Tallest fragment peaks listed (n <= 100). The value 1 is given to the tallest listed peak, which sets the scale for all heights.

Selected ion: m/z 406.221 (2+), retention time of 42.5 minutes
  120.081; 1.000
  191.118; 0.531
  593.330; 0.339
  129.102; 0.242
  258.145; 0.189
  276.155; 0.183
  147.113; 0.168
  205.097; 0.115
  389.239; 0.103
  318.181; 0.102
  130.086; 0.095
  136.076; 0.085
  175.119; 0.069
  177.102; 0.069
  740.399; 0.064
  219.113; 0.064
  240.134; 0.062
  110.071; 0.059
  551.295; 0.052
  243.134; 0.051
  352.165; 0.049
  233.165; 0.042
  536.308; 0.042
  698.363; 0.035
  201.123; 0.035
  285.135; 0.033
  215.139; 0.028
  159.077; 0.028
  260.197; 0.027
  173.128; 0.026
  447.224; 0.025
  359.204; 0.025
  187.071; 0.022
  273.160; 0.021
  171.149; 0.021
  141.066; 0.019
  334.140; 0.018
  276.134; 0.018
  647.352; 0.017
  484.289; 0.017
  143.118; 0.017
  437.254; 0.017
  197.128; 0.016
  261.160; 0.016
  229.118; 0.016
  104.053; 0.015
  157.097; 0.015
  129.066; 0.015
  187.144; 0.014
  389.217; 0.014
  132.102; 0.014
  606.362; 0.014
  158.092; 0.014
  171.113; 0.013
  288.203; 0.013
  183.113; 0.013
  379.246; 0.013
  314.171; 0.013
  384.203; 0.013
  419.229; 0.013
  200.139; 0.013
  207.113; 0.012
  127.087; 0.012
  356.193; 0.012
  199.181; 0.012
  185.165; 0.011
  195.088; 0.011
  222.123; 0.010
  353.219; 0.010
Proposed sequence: AFGFIEK 0.99
Calculated monoisotopic mass: 810.4276 Da | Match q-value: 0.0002 | From protein: Uncharacterized protein (SMUL_0262, A0AA86AJ94) | Protein positions: 19-25 | Organism: Sulfurospirillum multivorans | Observed mass: 810.427 Da | Order taken from the database: none
Annotated peaks: 120.081 imm. F; 129.102 y1-H2O+; 130.086 y1-NH3+; 147.113 y1+; 177.102 internal FG-CO; 191.118 a2+; 205.097 internal FG; 215.139 internal IE-CO; 219.113 b2+; 233.165 internal FI-CO; 243.134 internal IE; 258.145 y2-H2O+; 261.160 internal FI; 276.134 b3+; 276.155 y2+; 318.181 internal GFI; 352.165 internal FGF; 389.239 y3+; 447.224 internal GFIE; 536.308 y4+; 593.330 y5+; 740.399 y6+

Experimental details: The study's record names Sulfurospirillum multivorans and Sulfurospirillum cavolei NBRC 109482. Experimental condition: material: cells; extract: crude extract, short SDS gel cleanup. Digest: trypsin. Run on Orbitrap Fusion, fragmented with HCD.